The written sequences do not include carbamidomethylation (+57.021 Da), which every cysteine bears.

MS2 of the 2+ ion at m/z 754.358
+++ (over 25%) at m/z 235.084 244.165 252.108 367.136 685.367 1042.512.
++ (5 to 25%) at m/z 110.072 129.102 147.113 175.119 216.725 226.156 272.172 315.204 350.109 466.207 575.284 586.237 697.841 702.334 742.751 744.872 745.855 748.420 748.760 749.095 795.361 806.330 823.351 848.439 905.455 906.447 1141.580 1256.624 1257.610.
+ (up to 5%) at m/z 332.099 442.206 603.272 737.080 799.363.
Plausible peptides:
#1 NHDVHGYPWSAPK (prob. 99%)
Formula: C69H94N20O19
Theoretical neutral mass: 1506.7004 Da
Intensity explained: 79%
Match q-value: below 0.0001
Protein's organism: Frankia alni
Precursor neutral mass: 1506.701 Da
Order not shown by the fragments: N1-H2, P8-S10
Assignments:
| m/z | ion |
|---|---|
| 110.072 | imm H |
| 129.102 | y1-H2O |
| 147.113 | y1 |
| 226.156 | y2-H2O |
| 235.084 | b2-NH3 |
| 244.165 | y2 |
| 252.108 | b2 |
| 315.204 | y3 |
| 350.109 | b3-NH3 |
| 367.136 | b3 |
| 466.207 | b4 |
| 586.237 | b5-NH3 |
| 603.272 | b5 |
| 685.367 | y6 |
| 745.855 | parent-NH3++ |
| 795.361 | a7 |
| 806.330 | b7-NH3 |
| 823.351 | b7 |
| 848.439 | y7 |
| 905.455 | y8 |
| 1042.512 | y9 |
| 1141.580 | y10 |
| 1256.624 | y11 |

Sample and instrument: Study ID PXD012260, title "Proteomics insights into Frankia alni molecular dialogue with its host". Organism of origin: Frankia alni ACN14a. Experimental condition: strain: ACN14a. Proteolysis: trypsin. Instrument: Q Exactive.